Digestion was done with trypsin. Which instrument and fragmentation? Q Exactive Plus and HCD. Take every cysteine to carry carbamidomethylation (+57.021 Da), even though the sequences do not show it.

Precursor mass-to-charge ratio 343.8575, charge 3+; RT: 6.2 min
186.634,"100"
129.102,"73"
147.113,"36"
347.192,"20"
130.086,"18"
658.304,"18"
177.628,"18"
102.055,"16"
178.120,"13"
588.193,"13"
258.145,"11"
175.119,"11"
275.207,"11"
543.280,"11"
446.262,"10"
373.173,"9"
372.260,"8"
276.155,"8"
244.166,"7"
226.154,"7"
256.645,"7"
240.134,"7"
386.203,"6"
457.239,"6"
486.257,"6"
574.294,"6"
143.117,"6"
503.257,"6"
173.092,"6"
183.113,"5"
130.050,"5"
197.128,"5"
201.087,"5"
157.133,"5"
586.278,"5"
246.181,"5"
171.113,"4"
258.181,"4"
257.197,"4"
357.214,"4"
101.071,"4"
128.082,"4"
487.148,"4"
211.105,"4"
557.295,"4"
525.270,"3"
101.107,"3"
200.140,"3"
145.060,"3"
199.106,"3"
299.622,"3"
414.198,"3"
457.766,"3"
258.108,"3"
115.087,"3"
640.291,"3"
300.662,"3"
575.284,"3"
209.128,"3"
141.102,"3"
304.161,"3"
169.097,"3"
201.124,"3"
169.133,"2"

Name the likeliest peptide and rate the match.
DGLKEDPKK
Confidence: firm, 99%

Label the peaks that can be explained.
imm. K at 101.107 | imm. E at 102.055 | y1-H2O at 129.102 | y1-NH3 at 130.086 | int. GL-CO at 143.117 | a2 at 145.060 | y1 at 147.113 | int. GL at 171.113 | y3-NH3^2 at 178.120 | y3^2 at 186.634 | b4-NH3^2 at 199.106 | int. PK at 226.154 | y2-H2O at 257.197 | a3 at 258.145 | y2-NH3 at 258.181 | y2 at 275.207 | y3 at 372.260 | int. KED at 373.173 | y8^2 at 457.766 | int. LKED at 486.257 | b5-H2O at 525.270 | b5 at 543.280 | b6-H2O at 640.291 | b6 at 658.304